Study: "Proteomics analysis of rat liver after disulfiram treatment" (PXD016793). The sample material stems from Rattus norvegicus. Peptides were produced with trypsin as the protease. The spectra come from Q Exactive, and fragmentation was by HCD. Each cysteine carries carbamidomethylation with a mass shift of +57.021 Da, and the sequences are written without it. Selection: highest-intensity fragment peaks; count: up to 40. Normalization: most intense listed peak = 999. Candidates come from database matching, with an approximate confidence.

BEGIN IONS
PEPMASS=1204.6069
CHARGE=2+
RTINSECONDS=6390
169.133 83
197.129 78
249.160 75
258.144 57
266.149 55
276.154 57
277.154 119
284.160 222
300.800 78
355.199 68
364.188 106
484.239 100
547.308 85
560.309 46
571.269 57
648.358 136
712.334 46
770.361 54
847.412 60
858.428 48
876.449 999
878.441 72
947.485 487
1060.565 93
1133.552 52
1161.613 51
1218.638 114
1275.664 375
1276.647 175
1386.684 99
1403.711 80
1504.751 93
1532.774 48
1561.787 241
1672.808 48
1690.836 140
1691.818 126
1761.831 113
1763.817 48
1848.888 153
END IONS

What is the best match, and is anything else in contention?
{"YLSPVSAEGTQGGTIAPMTGTIEK": "confident, 99%"}

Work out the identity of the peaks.
169.133: int(PV-CO) | 197.129: int(PV) | 249.160: a2 | 258.144: y2-H2O | 266.149: int(SPV-H2O) | 276.154: y2 | 277.154: b2 | 284.160: int(SPV) | 355.199: int(PVSA) | 364.188: b3 | 484.239: int(PVSAE) | 547.308: y5 | 560.309: b5 | 648.358: y6 | 847.412: b8 | 858.428: y8-H2O | 876.449: y8 | 947.485: y9 | 1060.565: y10 | 1133.552: b11 | 1161.613: y11 | 1218.638: y12 | 1275.664: y13 | 1386.684: y14-NH3 | 1403.711: y14 | 1504.751: y15 | 1532.774: b16 | 1561.787: y16 | 1672.808: y17-H2O | 1690.836: y17 | 1848.888: y19

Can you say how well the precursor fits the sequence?
Theoretical m/z = 1204.6043, thus error = +2.1 ppm.

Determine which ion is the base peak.
For m/z 876.449, the assignment is y8: the last 8 residues (PMTGTIEK), charge 1+.